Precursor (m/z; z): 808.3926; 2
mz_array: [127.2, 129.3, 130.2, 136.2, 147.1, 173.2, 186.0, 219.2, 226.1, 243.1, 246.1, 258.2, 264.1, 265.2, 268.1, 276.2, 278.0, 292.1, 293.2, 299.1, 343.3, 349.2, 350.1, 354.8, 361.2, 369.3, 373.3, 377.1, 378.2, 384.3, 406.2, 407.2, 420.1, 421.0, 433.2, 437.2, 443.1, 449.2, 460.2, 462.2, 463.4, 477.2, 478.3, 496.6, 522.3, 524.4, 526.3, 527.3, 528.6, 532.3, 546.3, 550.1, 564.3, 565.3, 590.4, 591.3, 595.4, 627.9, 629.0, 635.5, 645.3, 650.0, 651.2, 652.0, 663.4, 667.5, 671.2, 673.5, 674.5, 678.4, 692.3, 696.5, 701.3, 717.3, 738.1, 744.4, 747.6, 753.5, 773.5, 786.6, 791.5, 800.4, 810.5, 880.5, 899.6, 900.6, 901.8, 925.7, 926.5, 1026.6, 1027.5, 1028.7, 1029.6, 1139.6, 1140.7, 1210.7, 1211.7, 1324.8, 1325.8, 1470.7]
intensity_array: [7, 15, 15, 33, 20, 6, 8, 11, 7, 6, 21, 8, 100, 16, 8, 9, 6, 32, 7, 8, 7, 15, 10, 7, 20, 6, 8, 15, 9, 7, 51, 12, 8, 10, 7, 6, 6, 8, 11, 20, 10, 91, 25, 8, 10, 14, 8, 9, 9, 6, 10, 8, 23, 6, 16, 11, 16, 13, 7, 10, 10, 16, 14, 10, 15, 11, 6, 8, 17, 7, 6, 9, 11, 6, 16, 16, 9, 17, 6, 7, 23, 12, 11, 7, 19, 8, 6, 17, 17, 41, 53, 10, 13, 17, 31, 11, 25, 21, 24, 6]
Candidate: (+57.02)-AYNAITGDYKWEK
Match confidence: very likely, 90%
Elemental formula: C74H106N18O23
Precursor error: +1.7 ppm
Matched intensity: 42%
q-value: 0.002
Measured neutral mass: 1614.771 Da
Order taken from the database: G7-D8, Y9-K10
Ion assignments: 147.1 y1, 276.2 y2, 462.2 y3, 753.5 y5, 925.7 y7, 1026.6 y8, 1139.6 y9, 1210.7 y10, 1324.8 y11, 744.4 y12(2+), 292.1 b2, 406.2 b3, 477.2 b4, 130.2 y1-NH3, 258.2 y2-H2O, 1470.7 y12-NH3, 460.2 b4-NH3, 673.5 b6-H2O, 264.1 a2, 449.2 a4, 129.3 b1 or y1-H2O, 590.4 y4 or b5, 136.2 Imm-Y, 407.2 b3 iso1, 478.3 b4 iso1

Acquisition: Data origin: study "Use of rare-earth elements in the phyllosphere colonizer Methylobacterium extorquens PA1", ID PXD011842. Species of origin: Methylorubrum extorquens PA1. Cells lysed in 8 M urea by sonication, reduced with TCEP, alkylated with iodoacetamide, trypsin-digested, C18-desalted; nanoLC on a 50 cm EASY-Spray C18 column, Orbitrap Fusion DDA top-speed with HCD and ion-trap MS2. Sample conditions: strain: PA1; material: bacterial cells. Cleavage enzyme: trypsin. Acquisition details: instrument Orbitrap Fusion, fragmentation HCD. Fragments were measured at unit resolution, so match them within 0.5 m/z.